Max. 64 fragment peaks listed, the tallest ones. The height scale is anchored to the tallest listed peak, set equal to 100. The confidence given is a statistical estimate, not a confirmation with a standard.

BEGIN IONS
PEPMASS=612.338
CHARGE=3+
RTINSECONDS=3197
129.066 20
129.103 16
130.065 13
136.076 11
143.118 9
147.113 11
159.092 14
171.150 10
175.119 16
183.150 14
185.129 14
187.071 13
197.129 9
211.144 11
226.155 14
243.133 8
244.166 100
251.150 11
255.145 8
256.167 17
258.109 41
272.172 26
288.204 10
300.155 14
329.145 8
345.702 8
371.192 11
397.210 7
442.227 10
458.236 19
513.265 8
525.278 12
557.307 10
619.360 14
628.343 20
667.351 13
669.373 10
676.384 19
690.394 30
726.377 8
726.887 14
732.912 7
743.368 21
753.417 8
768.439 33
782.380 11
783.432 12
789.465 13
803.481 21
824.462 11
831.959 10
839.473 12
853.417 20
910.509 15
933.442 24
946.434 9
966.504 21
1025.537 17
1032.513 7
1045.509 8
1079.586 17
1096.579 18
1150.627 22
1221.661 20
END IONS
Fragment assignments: y1 (147.113) | y2 (244.166) | y7 (768.439) | y8 (839.473) | y9 (910.509) | y10 (1025.537) | y11 (1096.579) | y15++ (732.912) | y16++ (789.465) | b2 (129.066) | b3 (258.109) | b4 (371.192) | b5 (442.227) | b6 (513.265) | b14 (1221.661) | y1-H2O (129.103) | y2-H2O (226.155) | internal LAA (256.167) | internal GEL (300.155) | internal ADAA (329.145) | internal PGRVD (525.278)
Peptide candidates:
* AGELAALLADAAPGRVDPK	secure
Chemical formula: C80H135N23O26
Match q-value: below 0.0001
Observed mass: 1833.992 Da
Residues whose order the peaks leave open: A1-G2, P13-G14, R15-D17

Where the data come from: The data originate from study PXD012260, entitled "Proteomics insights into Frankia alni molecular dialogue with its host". The analysed material came from Frankia alni ACN14a. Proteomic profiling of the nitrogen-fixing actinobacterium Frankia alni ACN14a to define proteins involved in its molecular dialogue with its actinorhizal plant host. The sample: strain: ACN14a. The protease here was trypsin. Analysis was carried out on Q Exactive.